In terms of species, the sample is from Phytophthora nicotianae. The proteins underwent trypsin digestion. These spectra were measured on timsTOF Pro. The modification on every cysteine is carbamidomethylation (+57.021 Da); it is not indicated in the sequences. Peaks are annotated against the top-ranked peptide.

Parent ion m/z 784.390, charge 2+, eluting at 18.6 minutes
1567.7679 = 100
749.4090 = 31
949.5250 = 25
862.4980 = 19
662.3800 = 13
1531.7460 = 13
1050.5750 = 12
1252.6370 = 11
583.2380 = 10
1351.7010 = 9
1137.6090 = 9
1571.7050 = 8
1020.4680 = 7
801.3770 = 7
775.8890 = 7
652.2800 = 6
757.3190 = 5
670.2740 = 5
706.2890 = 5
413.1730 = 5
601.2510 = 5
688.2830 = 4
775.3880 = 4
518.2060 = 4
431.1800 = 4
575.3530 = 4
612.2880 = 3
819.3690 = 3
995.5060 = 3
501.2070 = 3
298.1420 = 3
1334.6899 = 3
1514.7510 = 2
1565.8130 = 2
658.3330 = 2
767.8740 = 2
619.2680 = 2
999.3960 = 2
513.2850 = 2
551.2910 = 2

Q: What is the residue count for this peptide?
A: A total of 15 residues.

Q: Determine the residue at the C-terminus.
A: Lysine (K).

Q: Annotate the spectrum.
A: y7 at 749.4090, y9 at 949.5250, y8 at 862.4980, y6 at 662.3800, y10 at 1050.5750, y12 at 1252.6370, y13 at 1351.7010, y11 at 1137.6090, b8-18 at 801.3770, prec-17(2+) at 775.8890, b7 at 706.2890, b4-18 at 413.1730, b6-18 at 601.2510, b7-18 at 688.2830, prec-18(2+) at 775.3880, b5 at 518.2060, b4 at 431.1800, y5 at 575.3530, b8 at 819.3690, b3-18 at 298.1420, y13-17 at 1334.6899, b6 at 619.2680

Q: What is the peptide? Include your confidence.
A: ESVDSTSISSTEVVK
Est. probability: 0.99